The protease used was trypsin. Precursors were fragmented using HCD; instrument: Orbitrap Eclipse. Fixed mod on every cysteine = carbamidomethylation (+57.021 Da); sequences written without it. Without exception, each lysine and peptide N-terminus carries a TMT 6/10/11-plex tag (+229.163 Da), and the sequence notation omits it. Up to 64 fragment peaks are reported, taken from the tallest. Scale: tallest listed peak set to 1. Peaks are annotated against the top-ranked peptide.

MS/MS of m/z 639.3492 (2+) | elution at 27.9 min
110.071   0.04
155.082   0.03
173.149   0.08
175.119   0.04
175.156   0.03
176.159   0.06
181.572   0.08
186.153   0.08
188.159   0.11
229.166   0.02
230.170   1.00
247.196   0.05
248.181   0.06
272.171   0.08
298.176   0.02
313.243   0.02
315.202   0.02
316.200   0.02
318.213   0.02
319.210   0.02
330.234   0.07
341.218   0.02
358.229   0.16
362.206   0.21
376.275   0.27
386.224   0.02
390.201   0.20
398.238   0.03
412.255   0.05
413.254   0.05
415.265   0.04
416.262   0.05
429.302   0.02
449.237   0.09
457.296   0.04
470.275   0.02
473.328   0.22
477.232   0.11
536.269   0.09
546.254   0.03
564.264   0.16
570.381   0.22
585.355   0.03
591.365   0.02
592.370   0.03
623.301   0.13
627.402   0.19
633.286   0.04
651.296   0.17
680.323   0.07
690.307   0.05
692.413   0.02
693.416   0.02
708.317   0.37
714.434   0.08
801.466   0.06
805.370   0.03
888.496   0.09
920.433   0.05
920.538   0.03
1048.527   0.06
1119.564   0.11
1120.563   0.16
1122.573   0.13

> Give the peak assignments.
{"376.275": "y1", "473.328": "y2", "570.381": "y3", "627.402": "y4", "714.434": "y5", "801.466": "y6", "888.496": "y7", "390.201": "b1", "477.232": "b2", "564.264": "b3", "651.296": "b4", "708.317": "b5", "805.370": "b6", "546.254": "b3-H2O", "633.286": "b4-H2O", "690.307": "b5-H2O", "362.206": "a1", "449.237": "a2", "536.269": "a3", "623.301": "a4", "680.323": "a5", "155.082": "internal GP", "230.170": "tag ion"}

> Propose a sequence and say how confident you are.
CSSSGPPK [99%]

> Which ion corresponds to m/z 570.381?
m/z 570.381 is due to y3, that is, the last 3 residues (PPK), charge 1+.

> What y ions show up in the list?
y1, y2, y3, y4, y5, y6 and y7.

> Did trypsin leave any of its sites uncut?
Count: 0.

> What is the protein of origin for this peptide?
Transmembrane protein 132A (Tmem132a, Q922P8), residues 906 to 913.